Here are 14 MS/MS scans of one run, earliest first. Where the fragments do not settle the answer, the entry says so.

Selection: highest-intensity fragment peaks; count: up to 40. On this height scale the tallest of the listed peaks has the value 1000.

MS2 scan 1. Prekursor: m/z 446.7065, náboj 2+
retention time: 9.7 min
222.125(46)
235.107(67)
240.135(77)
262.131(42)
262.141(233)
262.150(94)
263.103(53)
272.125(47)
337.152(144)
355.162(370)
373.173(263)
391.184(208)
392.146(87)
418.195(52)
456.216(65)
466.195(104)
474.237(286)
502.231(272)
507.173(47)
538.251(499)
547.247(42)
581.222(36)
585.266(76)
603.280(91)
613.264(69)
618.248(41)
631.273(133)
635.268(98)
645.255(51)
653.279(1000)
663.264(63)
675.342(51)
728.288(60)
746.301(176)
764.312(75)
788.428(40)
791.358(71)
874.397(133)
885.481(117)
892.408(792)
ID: [Gln->pyro-Glu]-QKDFEDK, probability 99%
Modified residues: cyclisation to pyroglutamate on the N-terminus; Calculated monoisotopic mass: 891.3974 Da; Order taken from the database: Q1-K2
Assignments: [(653.279, "y5"), (892.408, "parent"), (538.251, "y4"), (355.162, "b3"), (474.237, "a4"), (502.231, "b4"), (373.173, "y3-H2O"), (262.141, "y2"), (391.184, "y3"), (746.301, "b6"), (337.152, "b3-H2O"), (631.273, "b5"), (635.268, "y5-H2O"), (603.280, "a5"), (392.146, "int(DFE)"), (240.135, "b2"), (613.264, "b5-H2O"), (235.107, "int(DF-CO)"), (728.288, "b6-H2O"), (263.103, "int(DF)"), (507.173, "int(DFED)"), (222.125, "b2-H2O")]

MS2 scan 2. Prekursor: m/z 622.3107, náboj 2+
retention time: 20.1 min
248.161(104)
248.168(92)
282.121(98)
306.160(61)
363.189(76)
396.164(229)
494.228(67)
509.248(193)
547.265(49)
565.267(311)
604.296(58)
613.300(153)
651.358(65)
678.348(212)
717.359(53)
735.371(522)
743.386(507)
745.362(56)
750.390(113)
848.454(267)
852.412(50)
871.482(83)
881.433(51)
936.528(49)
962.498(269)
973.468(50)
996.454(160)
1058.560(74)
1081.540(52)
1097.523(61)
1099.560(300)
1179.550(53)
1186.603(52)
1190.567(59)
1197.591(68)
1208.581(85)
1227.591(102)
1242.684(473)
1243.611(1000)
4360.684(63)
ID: GSHNIGIAMDTK, probability 99%
Modified residues: none; Calculated monoisotopic mass: 1242.6027 Da; Order taken from the database: T11-K12
Assignments: [(1243.611, "parent"), (735.371, "y7"), (565.267, "y5"), (1099.560, "y10"), (962.498, "y9"), (848.454, "y8"), (396.164, "b4"), (678.348, "y6"), (509.248, "b5"), (996.454, "b10"), (613.300, "parent-H2O^2+"), (750.390, "b8"), (248.161, "y2"), (282.121, "b3"), (363.189, "y3"), (494.228, "y4"), (717.359, "y7-H2O"), (1081.540, "y10-H2O"), (1186.603, "y11"), (881.433, "b9")]

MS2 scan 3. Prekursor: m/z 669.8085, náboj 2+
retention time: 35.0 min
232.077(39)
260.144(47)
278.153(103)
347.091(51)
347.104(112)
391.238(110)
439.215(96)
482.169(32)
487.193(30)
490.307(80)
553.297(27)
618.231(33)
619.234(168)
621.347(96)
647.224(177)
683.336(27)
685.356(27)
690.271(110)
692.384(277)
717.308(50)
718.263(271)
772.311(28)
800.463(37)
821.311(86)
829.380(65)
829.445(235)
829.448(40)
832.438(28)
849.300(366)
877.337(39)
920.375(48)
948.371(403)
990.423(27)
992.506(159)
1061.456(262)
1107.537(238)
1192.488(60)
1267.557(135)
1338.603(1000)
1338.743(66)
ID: AC[Carbamidomethyl]DYHAMVIMK, probability 99%
Modified residues: carbamidomethylation on C2; Calculated monoisotopic mass: 1337.5930 Da; Order taken from the database: none
Assignments: [(1338.603, "parent"), (948.371, "b8"), (849.300, "b7"), (692.384, "y6"), (718.263, "b6"), (1061.456, "b9"), (1107.537, "y9"), (829.445, "y7"), (647.224, "b5"), (619.234, "a5"), (992.506, "y8"), (1267.557, "y10"), (347.104, "b3"), (690.271, "a6"), (391.238, "y3"), (278.153, "y2"), (621.347, "y5"), (439.215, "int(HAMV)"), (821.311, "a7"), (490.307, "y4"), (1192.488, "b10"), (920.375, "a8"), (260.144, "y2-H2O"), (232.077, "b2"), (487.193, "int(DYHA)")]

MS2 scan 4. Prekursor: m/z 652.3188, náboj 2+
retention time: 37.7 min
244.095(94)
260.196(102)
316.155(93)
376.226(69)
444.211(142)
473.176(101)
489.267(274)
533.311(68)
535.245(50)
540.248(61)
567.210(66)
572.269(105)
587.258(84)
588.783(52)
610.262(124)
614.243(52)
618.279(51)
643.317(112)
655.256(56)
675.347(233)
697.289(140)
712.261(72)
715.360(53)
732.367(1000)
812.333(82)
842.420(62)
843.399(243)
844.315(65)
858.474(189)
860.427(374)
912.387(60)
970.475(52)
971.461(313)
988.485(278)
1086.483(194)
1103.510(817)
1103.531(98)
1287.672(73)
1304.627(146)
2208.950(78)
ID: SIDQQGWNDIK, probability 99%
Modified residues: none; Calculated monoisotopic mass: 1302.6204 Da; Order taken from the database: S1-I2, N8-D9, I10-K11
Assignments: [(732.367, "y6"), (1103.510, "y9"), (860.427, "y7"), (971.461, "y8-NH3"), (988.485, "y8"), (489.267, "y4"), (843.399, "y7-NH3"), (675.347, "y5"), (1086.483, "y9-NH3"), (444.211, "b4"), (643.317, "parent-H2O^2+"), (572.269, "b5"), (260.196, "y2"), (473.176, "int(GWND)"), (244.095, "int(DQ)"), (842.420, "y7-H2O"), (912.387, "b8-NH3"), (970.475, "y8-H2O")]

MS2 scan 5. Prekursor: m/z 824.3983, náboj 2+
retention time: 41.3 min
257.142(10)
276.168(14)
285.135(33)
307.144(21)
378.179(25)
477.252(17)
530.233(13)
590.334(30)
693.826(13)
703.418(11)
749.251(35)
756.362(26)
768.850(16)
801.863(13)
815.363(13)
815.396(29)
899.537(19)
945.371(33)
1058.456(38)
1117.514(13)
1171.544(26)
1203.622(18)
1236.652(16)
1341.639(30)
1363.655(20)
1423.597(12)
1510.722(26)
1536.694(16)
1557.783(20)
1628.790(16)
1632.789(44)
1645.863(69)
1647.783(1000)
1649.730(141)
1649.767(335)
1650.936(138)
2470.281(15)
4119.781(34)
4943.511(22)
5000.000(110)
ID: HFC[Carbamidomethyl]GSC[Carbamidomethyl]PVILVAC[Carbamidomethyl]K, probability 99%
Modified residues: carbamidomethylation on C3, carbamidomethylation on C6 and carbamidomethylation on C13; Calculated monoisotopic mass: 1646.7731 Da; Order taken from the database: G4-C6, P7-V8, C13-K14
Assignments: [(1647.783, "parent"), (1058.456, "b9"), (749.251, "b6"), (945.371, "b8"), (285.135, "b2"), (590.334, "y5"), (1341.639, "b12"), (815.396, "parent-H2O^2+"), (1510.722, "y13"), (1171.544, "b10"), (378.179, "y3"), (307.144, "y2"), (1363.655, "y12"), (899.537, "y8"), (1203.622, "y11"), (477.252, "y4"), (703.418, "y6"), (257.142, "a2")]

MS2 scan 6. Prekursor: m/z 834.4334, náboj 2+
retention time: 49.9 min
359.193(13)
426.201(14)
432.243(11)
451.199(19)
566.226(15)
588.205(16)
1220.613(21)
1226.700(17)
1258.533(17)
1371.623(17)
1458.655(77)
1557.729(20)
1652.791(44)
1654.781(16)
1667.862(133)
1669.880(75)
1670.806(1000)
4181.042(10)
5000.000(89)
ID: KVISC[Carbamidomethyl]LSTC[Carbamidomethyl]IFPDK, probability 60%
Assignments: [(359.193, "y3")]

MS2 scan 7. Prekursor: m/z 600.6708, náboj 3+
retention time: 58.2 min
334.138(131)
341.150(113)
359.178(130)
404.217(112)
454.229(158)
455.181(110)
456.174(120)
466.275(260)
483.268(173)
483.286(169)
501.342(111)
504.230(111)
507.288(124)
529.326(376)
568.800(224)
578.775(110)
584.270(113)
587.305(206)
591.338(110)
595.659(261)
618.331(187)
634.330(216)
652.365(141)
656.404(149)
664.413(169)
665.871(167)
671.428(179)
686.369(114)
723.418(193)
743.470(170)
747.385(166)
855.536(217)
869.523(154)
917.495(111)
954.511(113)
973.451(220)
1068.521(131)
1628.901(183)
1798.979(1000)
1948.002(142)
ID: RLPNLEEFHVVYGVK, probability 90%
Modified residues: none; Calculated monoisotopic mass: 1798.9730 Da; Protein: T-complex-associated testis-expressed protein 1 (EDS130_LOCUS31298, A0A813YNL4); Order taken from the database: R1-E6, E7-H9, Y12-K15
Assignments: [(466.275, "y4"), (568.800, "b9^2+"), (723.418, "b6"), (618.331, "b10^2+"), (664.413, "y6")]

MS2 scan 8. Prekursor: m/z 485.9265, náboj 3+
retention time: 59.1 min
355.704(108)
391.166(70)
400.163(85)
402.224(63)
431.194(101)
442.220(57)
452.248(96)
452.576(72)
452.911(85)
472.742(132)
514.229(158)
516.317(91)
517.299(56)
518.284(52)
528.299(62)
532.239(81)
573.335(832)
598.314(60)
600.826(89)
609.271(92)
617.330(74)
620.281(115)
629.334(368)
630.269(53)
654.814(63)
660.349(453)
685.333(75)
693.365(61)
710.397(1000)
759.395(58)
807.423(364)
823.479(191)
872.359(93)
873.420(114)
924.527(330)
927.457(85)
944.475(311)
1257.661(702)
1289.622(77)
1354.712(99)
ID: TPGFETIHGLLDR, probability 99%
Modified residues: none; Calculated monoisotopic mass: 1454.7518 Da; Order taken from the database: F4-E5, L10-R13
Assignments: [(710.397, "y6"), (573.335, "y5"), (1257.661, "y11"), (629.334, "y11^2+"), (924.527, "y8"), (823.479, "y7"), (514.229, "b5-H2O"), (355.704, "y6^2+"), (431.194, "int(PGFE)"), (1354.712, "y12"), (516.317, "y4"), (600.826, "y10^2+"), (532.239, "b5"), (693.365, "y6-NH3"), (442.220, "b8^2+"), (518.284, "y9-H2O^2+")]

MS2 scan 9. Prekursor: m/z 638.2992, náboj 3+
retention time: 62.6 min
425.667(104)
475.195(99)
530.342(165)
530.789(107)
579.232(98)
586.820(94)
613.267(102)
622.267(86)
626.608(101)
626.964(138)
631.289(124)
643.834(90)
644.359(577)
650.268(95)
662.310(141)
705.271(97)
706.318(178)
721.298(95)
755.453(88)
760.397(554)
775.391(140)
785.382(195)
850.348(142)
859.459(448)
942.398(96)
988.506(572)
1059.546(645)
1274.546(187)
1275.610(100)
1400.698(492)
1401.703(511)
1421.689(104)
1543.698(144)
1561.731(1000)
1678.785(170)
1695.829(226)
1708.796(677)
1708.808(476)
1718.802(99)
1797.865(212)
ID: GFFC[Carbamidomethyl]DNLAEVDDNLRK, probability 99%
Modified residues: carbamidomethylation on C4; Calculated monoisotopic mass: 1911.8785 Da; Order taken from the database: G1-F2, N13-K16
Assignments: [(1561.731, "y13"), (1708.796, "y14"), (1059.546, "y9"), (988.506, "y8"), (760.397, "y6"), (1401.703, "y12"), (859.459, "y7"), (530.342, "y4"), (586.820, "y10^2+"), (643.834, "y11^2+")]

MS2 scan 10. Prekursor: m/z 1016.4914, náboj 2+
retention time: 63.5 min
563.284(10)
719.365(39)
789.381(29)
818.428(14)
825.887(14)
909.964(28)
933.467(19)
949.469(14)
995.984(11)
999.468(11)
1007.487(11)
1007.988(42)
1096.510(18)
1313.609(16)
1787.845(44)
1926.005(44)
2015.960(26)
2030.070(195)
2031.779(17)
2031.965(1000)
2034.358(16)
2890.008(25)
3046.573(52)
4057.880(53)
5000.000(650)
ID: IMHSHLVDYFPEFDGPK, probability 90%
Modified residues: none; Calculated monoisotopic mass: 2030.9560 Da; Order taken from the database: I1-M2, S4-L6, P11-E12, F13-K17
Assignments: [(2031.965, "parent"), (1787.845, "y15"), (1007.988, "parent-NH3^2+"), (719.365, "b6"), (789.381, "y7"), (933.467, "b8"), (1096.510, "b9"), (1313.609, "y11"), (825.887, "y14^2+"), (818.428, "b7"), (1007.487, "parent-H2O^2+"), (563.284, "y5")]

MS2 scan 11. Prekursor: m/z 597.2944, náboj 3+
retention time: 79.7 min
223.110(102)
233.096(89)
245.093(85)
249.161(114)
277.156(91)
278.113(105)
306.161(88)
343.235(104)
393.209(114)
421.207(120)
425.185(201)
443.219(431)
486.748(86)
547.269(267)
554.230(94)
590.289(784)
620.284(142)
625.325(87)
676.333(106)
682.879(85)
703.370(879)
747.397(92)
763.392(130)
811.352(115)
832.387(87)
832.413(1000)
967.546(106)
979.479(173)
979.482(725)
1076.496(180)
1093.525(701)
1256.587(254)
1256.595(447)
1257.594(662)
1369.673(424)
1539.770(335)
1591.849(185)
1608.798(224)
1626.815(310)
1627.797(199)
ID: YSGLIYNFEIFHMR, probability 99%
Modified residues: none; Calculated monoisotopic mass: 1788.8658 Da; Order taken from the database: G3-L4, M13-R14
Assignments: [(832.413, "y6"), (703.370, "y5"), (590.289, "y4"), (979.482, "y7"), (1093.525, "y8"), (443.219, "y3"), (1369.673, "y10"), (1539.770, "y12"), (1626.815, "y13"), (547.269, "y8^2+"), (1256.587, "y9"), (1608.798, "y13-H2O"), (425.185, "int(YNF)"), (1076.496, "y8-NH3"), (620.284, "y9-NH3^2+"), (421.207, "b4"), (249.161, "int(IY-CO)"), (676.333, "y10-H2O^2+"), (278.113, "int(YN)"), (223.110, "a2"), (277.156, "int(IY)"), (233.096, "b2-H2O"), (306.161, "y2")]

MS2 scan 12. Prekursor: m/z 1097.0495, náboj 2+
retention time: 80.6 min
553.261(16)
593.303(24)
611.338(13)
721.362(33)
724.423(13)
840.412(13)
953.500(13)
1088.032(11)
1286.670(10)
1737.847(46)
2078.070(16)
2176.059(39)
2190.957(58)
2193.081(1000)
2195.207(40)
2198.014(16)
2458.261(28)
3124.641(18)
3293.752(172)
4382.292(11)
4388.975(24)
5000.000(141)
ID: DLNIHQFSIGDISSLGGEYK, probability 90%
Modified residues: none; Calculated monoisotopic mass: 2192.0750 Da; Order taken from the database: L2-I4, F7-D11, S13-L15, G16-K20
Assignments: [(2193.081, "parent"), (1737.847, "y16"), (721.362, "b6"), (593.303, "b5"), (2078.070, "y19"), (553.261, "y5"), (953.500, "y9"), (840.412, "y8"), (1088.032, "parent-H2O^2+")]

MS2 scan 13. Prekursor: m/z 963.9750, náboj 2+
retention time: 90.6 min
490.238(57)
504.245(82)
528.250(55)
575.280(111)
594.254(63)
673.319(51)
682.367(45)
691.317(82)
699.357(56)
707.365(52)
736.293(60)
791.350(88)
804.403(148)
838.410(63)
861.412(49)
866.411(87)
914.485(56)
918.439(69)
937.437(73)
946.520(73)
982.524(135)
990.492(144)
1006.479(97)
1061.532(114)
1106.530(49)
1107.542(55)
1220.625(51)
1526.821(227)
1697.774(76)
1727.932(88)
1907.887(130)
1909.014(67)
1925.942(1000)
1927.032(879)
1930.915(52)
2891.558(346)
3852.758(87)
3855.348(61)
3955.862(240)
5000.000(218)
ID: SFQEFNLASVLYYAM[Oxidation]K, probability 90%
Modified residues: oxidation on M15; Calculated monoisotopic mass: 1925.9233 Da; Protein: ATP synthase subunit gamma, mitochondrial (EDS130_LOCUS44358, A0A815VB09); Order taken from the database: S1-L7, S9-V10, Y13-K16
Assignments: [(804.403, "y6"), (990.492, "y8"), (1061.532, "y9"), (1006.479, "b9-H2O"), (866.411, "b7"), (691.317, "y5"), (937.437, "b8"), (838.410, "y14-NH3^2+"), (736.293, "b6-NH3"), (528.250, "y4"), (1107.542, "b10-NH3 isotope"), (1106.530, "b10-NH3")]

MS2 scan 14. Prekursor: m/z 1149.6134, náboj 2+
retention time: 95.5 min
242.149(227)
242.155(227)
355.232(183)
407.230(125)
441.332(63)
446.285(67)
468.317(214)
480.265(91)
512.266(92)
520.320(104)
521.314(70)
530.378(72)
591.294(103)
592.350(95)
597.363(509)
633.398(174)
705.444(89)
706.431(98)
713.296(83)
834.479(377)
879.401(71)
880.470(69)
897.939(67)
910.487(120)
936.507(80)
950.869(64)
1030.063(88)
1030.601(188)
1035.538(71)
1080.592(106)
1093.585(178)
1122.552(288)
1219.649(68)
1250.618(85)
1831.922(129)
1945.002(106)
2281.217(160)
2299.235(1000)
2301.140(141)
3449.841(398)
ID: IALFFIETLQSC[Carbamidomethyl]GGQIIYPK, probability 90%
Modified residues: carbamidomethylation on C12; Calculated monoisotopic mass: 2297.2130 Da; Protein: Uncharacterized protein (BJG266_LOCUS45844, A0A815WUC6); Order taken from the database: I1-F5, T8-L9, C12-Q15, Y18-K20
Assignments: [(834.479, "b7"), (1122.552, "y10"), (1030.601, "b9-H2O"), (355.232, "int(QII)"), (633.398, "y5"), (407.230, "y3"), (520.320, "y4"), (592.350, "b5"), (705.444, "b6"), (1250.618, "y11"), (1035.538, "y9"), (521.314, "int(LFFI)")]

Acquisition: The sample was sourced from Adineta vaga. The sample: material: whole animal soluble protein extract. Proteins were digested with trypsin. Spectrometer: timsTOF Pro.